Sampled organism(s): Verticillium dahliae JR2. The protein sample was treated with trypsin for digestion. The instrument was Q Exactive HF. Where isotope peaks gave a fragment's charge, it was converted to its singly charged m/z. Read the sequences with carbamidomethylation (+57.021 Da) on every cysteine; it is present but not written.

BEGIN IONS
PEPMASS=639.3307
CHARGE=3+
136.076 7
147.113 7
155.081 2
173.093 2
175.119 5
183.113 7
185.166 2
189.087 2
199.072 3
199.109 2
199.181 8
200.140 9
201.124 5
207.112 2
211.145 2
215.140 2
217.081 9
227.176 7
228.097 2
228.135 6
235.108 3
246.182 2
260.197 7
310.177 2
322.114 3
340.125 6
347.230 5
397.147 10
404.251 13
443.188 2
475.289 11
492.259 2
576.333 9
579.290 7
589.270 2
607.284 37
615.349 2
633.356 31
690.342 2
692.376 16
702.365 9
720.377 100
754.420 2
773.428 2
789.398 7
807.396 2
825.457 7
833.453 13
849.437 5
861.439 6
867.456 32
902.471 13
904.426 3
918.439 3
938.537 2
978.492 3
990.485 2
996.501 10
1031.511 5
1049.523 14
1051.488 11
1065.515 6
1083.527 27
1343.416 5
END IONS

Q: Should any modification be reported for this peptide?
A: No modifications to list.

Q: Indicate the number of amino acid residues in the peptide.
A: Peptide length = 19 residues.

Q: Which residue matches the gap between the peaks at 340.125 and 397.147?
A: Between the peaks lies a gap of 57.022, matching glycine (G), for which the residue mass is 57.021.

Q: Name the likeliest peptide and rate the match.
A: DSHGPLIISEFSGTAGSLK
P(correct): 0.99

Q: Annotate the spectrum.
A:
147.113 → y1
260.197 → y2
347.230 → y3
404.251 → y4
475.289 → y5
576.333 → y6
633.356 → y7
867.456 → y9
996.501 → y10
1083.527 → y11
340.125 → b3
397.147 → b4
607.284 → b6
833.453 → b8
1049.523 → b10
615.349 → y7-18
978.492 → y10-18
1065.515 → y11-18
322.114 → b3-18
589.270 → b6-18
702.365 → b7-18
902.471 → b9-18
1031.511 → b10-18
579.290 → a6
155.081 → internal GP
173.093 → internal TA
183.113 → internal IS-18
189.087 → internal SE-28
199.072 → internal SE-18
199.181 → internal LI-28
201.124 → internal IS
207.112 → internal FS-28
211.145 → internal PL
217.081 → internal SE
227.176 → internal LI
235.108 → internal FS

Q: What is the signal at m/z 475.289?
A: The ion observed at m/z 475.289 is y5. It represents the last 5 residues (AGSLK), charge 1+.

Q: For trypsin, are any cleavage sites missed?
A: No missed cleavages.